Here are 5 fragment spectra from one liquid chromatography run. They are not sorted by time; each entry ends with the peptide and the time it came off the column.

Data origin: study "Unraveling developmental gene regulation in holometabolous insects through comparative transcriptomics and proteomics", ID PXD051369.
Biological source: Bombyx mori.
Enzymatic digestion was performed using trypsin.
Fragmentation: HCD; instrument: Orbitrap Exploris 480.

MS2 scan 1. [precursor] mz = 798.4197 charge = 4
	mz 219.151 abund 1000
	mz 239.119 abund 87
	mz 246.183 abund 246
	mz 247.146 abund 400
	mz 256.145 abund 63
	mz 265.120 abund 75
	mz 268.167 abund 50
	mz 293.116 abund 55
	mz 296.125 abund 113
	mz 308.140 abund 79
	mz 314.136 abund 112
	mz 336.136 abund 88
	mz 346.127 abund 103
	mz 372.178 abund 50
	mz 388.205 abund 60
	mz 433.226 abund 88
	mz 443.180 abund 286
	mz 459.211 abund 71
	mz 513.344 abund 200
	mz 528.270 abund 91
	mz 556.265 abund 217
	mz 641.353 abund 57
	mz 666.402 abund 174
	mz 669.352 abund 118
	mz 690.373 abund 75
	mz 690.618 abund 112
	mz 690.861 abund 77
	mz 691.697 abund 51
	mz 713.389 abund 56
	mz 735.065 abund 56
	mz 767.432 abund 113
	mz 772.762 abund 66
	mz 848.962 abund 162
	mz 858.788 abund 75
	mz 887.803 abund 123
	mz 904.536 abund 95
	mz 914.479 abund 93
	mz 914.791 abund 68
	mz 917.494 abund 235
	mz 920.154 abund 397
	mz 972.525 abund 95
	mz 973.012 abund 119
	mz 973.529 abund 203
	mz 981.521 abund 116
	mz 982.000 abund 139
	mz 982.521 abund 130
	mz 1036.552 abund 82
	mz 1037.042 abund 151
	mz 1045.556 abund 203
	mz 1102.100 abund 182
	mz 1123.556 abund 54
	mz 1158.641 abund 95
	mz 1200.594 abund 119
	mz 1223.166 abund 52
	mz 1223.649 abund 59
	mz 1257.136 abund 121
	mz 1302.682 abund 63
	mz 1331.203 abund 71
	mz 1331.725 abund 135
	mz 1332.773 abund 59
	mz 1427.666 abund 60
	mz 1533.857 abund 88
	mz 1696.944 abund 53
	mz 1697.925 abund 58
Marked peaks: {"y2 +VK": 246.183, "y5 +PGL": 513.344, "y8 +PFF": 904.536, "y12 2+": 666.402, "y14 +SD": 1533.857, "y14 2+": 767.432, "y15 2+ +Y": 848.962, "y16 2+ +H": 917.494, "y17 2+ +Q": 981.521, "y18 2+ +Q": 1045.556, "y19 2+ +L": 1102.100, "y19 3+": 735.065, "y20 2+ +L": 1158.641, "y20 3+": 772.762, "y21 2+ +E": 1223.166, "y22 3+ +E": 858.788, "y23 2+ +S": 1331.203, "y23 3+": 887.803, "y24 3+ +P": 920.154, "b2 +FV": 247.146, "b3 +W": 433.226, "y17-H2O 2+": 972.525, "y17-NH3 2+": 973.012, "y18-H2O 2+": 1036.552, "y18-NH3 2+": 1037.042, "b21-H2O 2+": 1257.136, "a2": 219.151, "PGL internal": 268.167, "PSE-H2O internal": 296.125, "PSE internal": 314.136, "SEE internal": 346.127, "EEL internal": 372.178, "PSEE internal": 443.180, "SEEL internal": 459.211, "PSEEL internal": 556.265, "PSEELL internal": 669.352}
Sequences that fit: {"FVWPSEELLQQHYSDLASRPFFPGLVK": "secure, 99%"}
tR = 113.8 min

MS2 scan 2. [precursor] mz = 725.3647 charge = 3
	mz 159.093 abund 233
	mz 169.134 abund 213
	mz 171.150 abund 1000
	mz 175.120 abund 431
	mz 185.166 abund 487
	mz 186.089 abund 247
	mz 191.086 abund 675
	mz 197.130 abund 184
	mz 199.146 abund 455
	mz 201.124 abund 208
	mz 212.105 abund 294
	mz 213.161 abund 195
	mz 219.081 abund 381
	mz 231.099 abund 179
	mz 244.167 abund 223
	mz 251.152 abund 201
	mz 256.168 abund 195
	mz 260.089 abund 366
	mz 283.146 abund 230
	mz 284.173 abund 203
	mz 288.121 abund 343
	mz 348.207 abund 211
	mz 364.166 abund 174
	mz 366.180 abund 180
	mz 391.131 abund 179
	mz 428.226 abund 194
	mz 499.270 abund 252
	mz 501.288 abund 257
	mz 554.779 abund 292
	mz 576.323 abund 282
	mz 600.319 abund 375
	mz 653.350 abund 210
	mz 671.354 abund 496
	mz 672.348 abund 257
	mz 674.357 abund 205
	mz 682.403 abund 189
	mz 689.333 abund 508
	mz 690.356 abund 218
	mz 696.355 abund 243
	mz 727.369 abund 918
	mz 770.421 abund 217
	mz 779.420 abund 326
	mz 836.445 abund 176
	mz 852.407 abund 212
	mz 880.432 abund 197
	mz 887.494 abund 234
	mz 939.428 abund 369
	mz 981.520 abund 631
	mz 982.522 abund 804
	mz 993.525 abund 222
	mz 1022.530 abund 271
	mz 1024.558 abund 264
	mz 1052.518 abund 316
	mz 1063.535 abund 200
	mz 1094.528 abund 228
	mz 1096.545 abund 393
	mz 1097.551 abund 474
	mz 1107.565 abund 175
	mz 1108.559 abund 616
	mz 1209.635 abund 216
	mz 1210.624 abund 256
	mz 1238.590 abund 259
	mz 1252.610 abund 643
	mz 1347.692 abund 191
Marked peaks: {"y2 +HK": 284.173, "y4 +SG": 428.226, "y5 +A": 499.270, "y6 +T": 600.319, "y7 +A": 671.354, "y8 +V": 770.421, "y10 +PN": 981.520, "y11 +D": 1096.545, "y12 +I": 1209.635, "b2 +MS": 219.081, "b4 +GD": 391.131, "y7-H2O": 653.350, "a2": 191.086, "SGD internal": 260.089, "PLH internal": 348.207, "HID internal": 366.180, "y11 isotope": 1097.551}
Sequences that fit: {"MSGDLNPLHIDPNVATASGHK": "secure, 99%"}
tR = 81.8 min

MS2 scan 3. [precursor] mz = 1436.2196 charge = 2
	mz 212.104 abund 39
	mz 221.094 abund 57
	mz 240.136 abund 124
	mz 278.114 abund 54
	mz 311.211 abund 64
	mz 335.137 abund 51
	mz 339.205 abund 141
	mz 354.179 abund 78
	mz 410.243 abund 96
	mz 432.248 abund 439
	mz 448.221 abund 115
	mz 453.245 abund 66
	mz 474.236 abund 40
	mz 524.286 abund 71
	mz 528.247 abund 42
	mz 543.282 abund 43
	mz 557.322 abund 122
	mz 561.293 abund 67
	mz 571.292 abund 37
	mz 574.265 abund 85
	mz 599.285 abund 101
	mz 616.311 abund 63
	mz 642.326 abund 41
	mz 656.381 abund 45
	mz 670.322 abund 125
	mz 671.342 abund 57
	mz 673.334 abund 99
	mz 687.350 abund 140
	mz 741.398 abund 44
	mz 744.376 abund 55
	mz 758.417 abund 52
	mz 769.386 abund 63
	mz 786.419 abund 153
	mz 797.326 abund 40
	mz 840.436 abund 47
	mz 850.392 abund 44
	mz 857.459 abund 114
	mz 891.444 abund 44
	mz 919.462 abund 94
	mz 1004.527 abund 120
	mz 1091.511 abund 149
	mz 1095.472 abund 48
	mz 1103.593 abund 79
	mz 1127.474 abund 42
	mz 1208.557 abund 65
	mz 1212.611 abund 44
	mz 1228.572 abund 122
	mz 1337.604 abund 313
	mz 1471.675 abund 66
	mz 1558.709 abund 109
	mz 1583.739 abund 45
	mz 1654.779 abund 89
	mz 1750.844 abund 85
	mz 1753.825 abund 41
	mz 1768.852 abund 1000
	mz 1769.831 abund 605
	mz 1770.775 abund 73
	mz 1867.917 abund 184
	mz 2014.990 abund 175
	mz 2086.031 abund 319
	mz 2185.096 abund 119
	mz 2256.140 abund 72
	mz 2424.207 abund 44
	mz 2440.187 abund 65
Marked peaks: {"y4": 432.248, "y5 +E": 561.293, "y8 +NML": 919.462, "y10 +GD": 1091.511, "y11 +H": 1228.572, "y13 +GW": 1471.675, "y14 +S": 1558.709, "y16 +PI": 1768.852, "y17 +V": 1867.917, "y18 +F": 2014.990, "y19 +A": 2086.031, "y20 +V": 2185.096, "y21 +A": 2256.140, "y23 +PA": 2424.207, "y23 2+": 1212.611, "b4": 448.221, "b6 +PA": 616.311, "b7 +A": 687.350, "b8 +V": 786.419, "b9 +A": 857.459, "b10 +F": 1004.527, "b11 +V": 1103.593, "b23": 2440.187, "y5-H2O": 543.282, "y15-NH3": 1654.779, "y16-H2O": 1750.844, "b5-NH3": 528.247, "b6-NH3": 599.285, "b7-NH3": 670.322, "b8-NH3": 769.386, "b9-NH3": 840.436, "NP internal": 212.104, "GY internal": 221.094, "PAA internal": 240.136, "YN internal": 278.114, "GYN internal": 335.137, "PAAV internal": 339.205, "NPAA internal": 354.179, "PAAVA internal": 410.243}
Sequences that fit: {"IGYNPAAVAFVPISGWHGDNMLEPSTK": "secure, 99%"}
tR = 111.9 min

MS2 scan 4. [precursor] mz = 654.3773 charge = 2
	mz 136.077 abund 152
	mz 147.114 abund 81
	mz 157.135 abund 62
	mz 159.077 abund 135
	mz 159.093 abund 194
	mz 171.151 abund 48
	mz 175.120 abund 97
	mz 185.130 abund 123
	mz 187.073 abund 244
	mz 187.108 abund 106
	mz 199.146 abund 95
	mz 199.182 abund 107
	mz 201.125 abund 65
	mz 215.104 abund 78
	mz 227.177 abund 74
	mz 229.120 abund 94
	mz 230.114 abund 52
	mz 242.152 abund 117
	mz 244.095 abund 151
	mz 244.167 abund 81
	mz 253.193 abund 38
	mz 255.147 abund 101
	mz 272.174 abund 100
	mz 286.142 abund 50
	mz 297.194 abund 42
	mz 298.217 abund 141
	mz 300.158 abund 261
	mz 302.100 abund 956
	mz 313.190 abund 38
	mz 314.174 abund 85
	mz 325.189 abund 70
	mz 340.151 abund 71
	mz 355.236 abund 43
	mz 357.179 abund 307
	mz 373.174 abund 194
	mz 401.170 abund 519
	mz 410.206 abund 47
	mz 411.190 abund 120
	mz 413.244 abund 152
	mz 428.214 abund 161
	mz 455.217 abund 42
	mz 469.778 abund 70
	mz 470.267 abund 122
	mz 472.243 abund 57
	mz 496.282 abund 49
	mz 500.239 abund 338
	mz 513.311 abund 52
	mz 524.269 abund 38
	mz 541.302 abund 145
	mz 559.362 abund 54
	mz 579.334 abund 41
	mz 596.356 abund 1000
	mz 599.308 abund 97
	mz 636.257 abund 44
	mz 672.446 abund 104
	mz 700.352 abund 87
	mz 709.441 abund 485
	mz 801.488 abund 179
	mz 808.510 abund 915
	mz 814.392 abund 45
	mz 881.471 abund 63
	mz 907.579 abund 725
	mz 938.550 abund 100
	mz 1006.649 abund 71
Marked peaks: {"y1 +R": 175.120, "y2 +P": 272.174, "y6": 596.356, "y7 +I": 709.441, "y8 +V": 808.510, "y9 +V": 907.579, "y10 +V": 1006.649, "b2 +DA": 187.073, "b3 +D": 302.100, "b4 +V": 401.170, "b5 +V": 500.239, "b6 +V": 599.308, "y2-NH3": 255.147, "y6-NH3": 579.334, "a2": 159.077, "a4": 373.174, "a5": 472.243, "VV-CO internal": 171.151, "DV-CO internal": 187.108, "VV internal": 199.146, "DV internal": 215.104, "ADV internal": 286.142, "VVV internal": 298.217, "DVV internal": 314.174, "PAGV internal": 325.189, "DVVV internal": 413.244}
Sequences that fit: {"DADVVVIPAGVPR": "probable, 90%"}
tR = 92.7 min

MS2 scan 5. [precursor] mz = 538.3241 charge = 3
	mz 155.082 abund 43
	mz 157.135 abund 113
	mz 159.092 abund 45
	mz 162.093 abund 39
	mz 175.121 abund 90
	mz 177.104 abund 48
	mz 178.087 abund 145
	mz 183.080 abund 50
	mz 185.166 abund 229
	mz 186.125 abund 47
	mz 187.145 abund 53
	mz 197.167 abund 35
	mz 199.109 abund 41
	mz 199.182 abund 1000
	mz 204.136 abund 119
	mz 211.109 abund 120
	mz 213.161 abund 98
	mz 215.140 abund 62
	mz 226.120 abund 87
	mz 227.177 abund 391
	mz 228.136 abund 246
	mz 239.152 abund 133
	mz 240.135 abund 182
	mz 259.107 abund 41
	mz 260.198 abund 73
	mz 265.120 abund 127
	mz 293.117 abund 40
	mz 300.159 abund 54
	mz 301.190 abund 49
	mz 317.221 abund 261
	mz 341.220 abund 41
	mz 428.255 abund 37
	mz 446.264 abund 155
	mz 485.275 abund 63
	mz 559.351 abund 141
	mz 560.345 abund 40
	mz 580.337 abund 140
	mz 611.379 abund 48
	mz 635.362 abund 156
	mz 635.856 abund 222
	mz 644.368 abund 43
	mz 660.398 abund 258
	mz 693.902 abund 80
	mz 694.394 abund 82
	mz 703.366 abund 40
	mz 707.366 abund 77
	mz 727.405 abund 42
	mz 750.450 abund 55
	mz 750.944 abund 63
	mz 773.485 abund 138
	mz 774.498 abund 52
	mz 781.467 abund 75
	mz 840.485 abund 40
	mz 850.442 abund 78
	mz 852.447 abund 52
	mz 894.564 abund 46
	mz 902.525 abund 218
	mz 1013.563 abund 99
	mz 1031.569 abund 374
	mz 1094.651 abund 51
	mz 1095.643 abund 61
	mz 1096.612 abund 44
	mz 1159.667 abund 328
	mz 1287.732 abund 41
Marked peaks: {"y2 +IK": 260.198, "y3 +G": 317.221, "y4 +E": 446.264, "y5 +L": 559.351, "y6 +T": 660.398, "y7 +L": 773.485, "y8 +E": 902.525, "y9 +E": 1031.569, "y10 +K": 1159.667, "y10 2+": 580.337, "y11 +Q": 1287.732, "y11 2+": 644.368, "y12 2+ +V": 693.902, "y13 2+ +L": 750.450, "b2 +IL": 227.177, "b7": 840.485, "y4-H2O": 428.255, "y9-H2O": 1013.563, "y11-H2O 2+": 635.362, "y11-NH3 2+": 635.856, "a2": 199.182, "LV-CO internal": 185.166, "LT-CO internal": 187.145, "LV internal": 213.161, "LT internal": 215.140, "VQ internal": 228.136, "LEG internal": 300.159, "LVQ internal": 341.220, "VQKE internal": 485.275}
Sequences that fit: {"ILVQKEELTLEGIK": "secure, 99%"}
tR = 83.2 min